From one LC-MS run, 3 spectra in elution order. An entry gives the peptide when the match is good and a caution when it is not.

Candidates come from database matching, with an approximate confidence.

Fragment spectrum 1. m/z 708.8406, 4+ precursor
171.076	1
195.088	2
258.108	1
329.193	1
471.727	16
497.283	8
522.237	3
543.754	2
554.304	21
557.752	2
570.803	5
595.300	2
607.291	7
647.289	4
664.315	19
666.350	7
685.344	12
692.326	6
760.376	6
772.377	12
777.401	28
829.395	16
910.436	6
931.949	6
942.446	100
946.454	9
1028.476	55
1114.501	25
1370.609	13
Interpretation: GHNGLQGLP(+15.99)GIAGHHGDQGAP(+15.99)GSVGP(+15.99)AGP(+15.99)R, 0.35
Precursor neutral mass: 2831.333 Da
Fragment matches: internal P(+15.99)G 171.076; b2 195.088; internal P(+15.99)GS 258.108; y10++ 471.727; b6 607.291; b7-NH3 647.289; b7 664.315; b16++ 760.376; y8 772.377; b8 777.401; b19++ 910.436; y10 942.446; y22++ 1028.476; y15 1370.609

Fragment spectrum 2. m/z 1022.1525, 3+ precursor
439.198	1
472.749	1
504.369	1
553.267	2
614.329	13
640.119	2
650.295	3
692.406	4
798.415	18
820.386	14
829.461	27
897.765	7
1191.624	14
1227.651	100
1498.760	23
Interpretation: GFPGPP(+15.99)GPDGLP(+15.99)GSM(+15.99)GPP(+15.99)GTPSVDHGFLVTR, 0.10 / GFPGPP(+15.99)GP(+15.99)DGLP(+15.99)GSMGPP(+15.99)GTPSVDHGFLVTR, 0.10 / GFP(+15.99)GPPGPDGLP(+15.99)GSM(+15.99)GPP(+15.99)GTPSVDHGFLVTR, 0.05 / GFP(+15.99)GPPGP(+15.99)DGLP(+15.99)GSMGPP(+15.99)GTPSVDHGFLVTR, 0.05
Precursor neutral mass: 3063.436 Da
Fragment matches, assuming the first: y8++ 472.749; y11++ 614.329; y6 692.406; y15++ 798.415; y7 829.461; y11 1227.651; y14 1498.760

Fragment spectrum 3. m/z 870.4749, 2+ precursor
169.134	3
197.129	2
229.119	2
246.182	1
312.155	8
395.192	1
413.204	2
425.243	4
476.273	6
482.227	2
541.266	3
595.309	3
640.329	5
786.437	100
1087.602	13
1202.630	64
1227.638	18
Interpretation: LDLPVN(+0.98)TSIPNVTEVK, 0.80
Precursor neutral mass: 1738.935 Da
Fragment matches: internal PV-CO 169.134; internal PV 197.129; b2 229.119; y2 246.182; internal PVN(+0.98) 312.155; internal PVN(+0.98)T 413.204; internal DLPV 425.243; y4 476.273; internal PNVTE 541.266; internal PNVTEV 640.329; y7 786.437; y10 1087.602; y11 1202.630

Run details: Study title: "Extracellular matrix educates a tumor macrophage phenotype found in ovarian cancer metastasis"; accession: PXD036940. The sample was taken from Homo sapiens. The study asks whether the tumor extracellular matrix directly educates tumor-associated macrophage phenotypes in ovarian cancer omental metastasis. Patient metastatic tissues were decellularized, and their ECM composition was profiled by ECM-focused proteomics; these profiles were grouped into ECM composition groups and related to disease score and immune cell counts. Monocytes were then cultured on the decellularized tissues. Sample conditions: clinical group: ovarian cancer metastasis; extract: ECM enrichment, urea solubilization, trypsin digest. Proteins were proteolysed with trypsin. Mass spectrometer used: Q Exactive.